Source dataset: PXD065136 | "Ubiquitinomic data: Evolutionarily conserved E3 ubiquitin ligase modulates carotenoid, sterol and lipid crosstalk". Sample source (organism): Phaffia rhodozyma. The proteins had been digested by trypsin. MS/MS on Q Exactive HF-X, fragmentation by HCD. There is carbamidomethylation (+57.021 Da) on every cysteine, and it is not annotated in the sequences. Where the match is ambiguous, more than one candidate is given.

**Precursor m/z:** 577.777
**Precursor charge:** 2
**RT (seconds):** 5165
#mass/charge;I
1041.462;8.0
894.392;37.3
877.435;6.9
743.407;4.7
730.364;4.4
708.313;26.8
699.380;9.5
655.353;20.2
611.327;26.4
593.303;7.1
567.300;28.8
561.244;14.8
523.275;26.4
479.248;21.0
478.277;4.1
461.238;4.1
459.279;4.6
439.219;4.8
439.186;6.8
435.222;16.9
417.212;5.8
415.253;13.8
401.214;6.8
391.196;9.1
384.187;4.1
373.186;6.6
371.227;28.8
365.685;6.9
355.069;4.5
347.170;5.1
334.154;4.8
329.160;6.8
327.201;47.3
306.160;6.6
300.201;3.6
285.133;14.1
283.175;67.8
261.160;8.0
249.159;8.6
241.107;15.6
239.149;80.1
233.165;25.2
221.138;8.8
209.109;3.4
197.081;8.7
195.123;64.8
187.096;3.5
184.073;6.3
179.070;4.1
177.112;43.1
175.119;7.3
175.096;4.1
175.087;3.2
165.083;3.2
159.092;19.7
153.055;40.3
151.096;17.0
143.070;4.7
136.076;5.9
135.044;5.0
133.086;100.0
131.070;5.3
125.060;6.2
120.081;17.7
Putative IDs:
- IFWFCPER: 0.99
Calculated monoisotopic mass: 1153.5379 Da; Share of listed intensity explained: 17%; Backbone bonds with an ion: 6 of 7; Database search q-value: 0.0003; From protein: Membrane coat complex Retromer, subunit VPS5/SNX1, Sorting nexins, and related PX domain-containing proteins (A0A0F7SKC6); Residues: 303-310; Taxon: Phaffia rhodozyma
Peak labels:
| m/z | ion |
|---|---|
| 120.081 | Imm-F |
| 159.092 | Imm-W |
| 175.119 | y1 |
| 233.165 | a2 |
| 261.160 | b2 |
| 384.187 | y3-NH3 |
| 401.214 | y3 |
| 439.186 | y6-NH3++ |
| 561.244 | y4 |
| 708.313 | y5 |
| 894.392 | y6 |
| 1041.462 | y7 |